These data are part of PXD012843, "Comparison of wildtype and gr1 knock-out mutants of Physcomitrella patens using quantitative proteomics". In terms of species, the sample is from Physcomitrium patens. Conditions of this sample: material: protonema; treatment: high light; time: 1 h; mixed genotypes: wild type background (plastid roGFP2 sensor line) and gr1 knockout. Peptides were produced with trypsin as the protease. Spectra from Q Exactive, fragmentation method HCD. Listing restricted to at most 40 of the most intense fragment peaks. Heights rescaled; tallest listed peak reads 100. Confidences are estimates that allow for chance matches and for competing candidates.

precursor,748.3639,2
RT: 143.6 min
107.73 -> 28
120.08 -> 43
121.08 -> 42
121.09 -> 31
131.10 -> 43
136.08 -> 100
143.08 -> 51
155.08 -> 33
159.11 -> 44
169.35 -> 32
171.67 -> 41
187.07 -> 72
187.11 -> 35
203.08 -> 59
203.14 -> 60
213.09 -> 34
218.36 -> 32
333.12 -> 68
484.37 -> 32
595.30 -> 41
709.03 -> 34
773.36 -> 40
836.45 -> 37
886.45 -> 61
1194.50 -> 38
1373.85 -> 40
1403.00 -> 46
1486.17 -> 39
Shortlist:
1) VSDDDKLIEYDAL (0.90)
Modifications: none; Elemental formula: C65H102N14O26; Intensity explained: 27%; Backbone bonds with an ion: 4 of 12; Precursor neutral mass: 1494.713 Da; Specificity: one end was not made by the enzyme; Order not fixed by the main ion series: V1-S2, D3-L7, E9-D11, A12-L13
Peak annotations: 136.08 Imm-Y; 159.11 a2+; 187.11 b2+; 203.14 y2+; 773.36 b7+; 886.45 b8+